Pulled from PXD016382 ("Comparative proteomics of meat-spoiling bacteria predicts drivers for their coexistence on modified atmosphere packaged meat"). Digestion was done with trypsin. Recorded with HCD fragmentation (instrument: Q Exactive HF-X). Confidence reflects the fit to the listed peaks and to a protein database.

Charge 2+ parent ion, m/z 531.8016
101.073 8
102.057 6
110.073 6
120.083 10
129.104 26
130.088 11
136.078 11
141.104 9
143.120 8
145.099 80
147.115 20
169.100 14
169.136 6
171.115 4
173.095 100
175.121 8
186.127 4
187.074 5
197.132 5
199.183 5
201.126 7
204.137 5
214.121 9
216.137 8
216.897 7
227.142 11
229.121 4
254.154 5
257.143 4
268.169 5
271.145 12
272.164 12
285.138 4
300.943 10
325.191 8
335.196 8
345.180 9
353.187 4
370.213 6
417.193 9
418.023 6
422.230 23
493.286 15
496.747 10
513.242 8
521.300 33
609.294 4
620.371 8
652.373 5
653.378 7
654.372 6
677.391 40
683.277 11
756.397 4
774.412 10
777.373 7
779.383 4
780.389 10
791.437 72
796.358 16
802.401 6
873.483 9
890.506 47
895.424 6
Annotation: 129.104 (y1-H2O), 130.088 (y1-NH3), 143.120 (int AV-CO), 145.099 (a2), 147.115 (y1), 171.115 (int AV), 173.095 (b2), 186.127 (int VN-CO), 214.121 (int VN), 254.154 (b3-H2O), 271.145 (int VNG), 272.164 (b3), 335.196 (y3), 370.213 (int VNGV), 422.230 (y4), 521.300 (y5), 620.371 (y6), 677.391 (y7), 774.412 (y8-NH3), 791.437 (y8), 873.483 (y9-NH3), 890.506 (y9)
Top candidate: TAVNGVVSSTK
Probability: 0.99
Next best: none close
Theoretical neutral mass: 1061.5717 Da; Precursor mass error: +15.9 ppm; Bond coverage: 8 of 10; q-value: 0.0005; Neutral mass: 1061.589 Da; Stretches of unproven order: T1-A2, S9-T10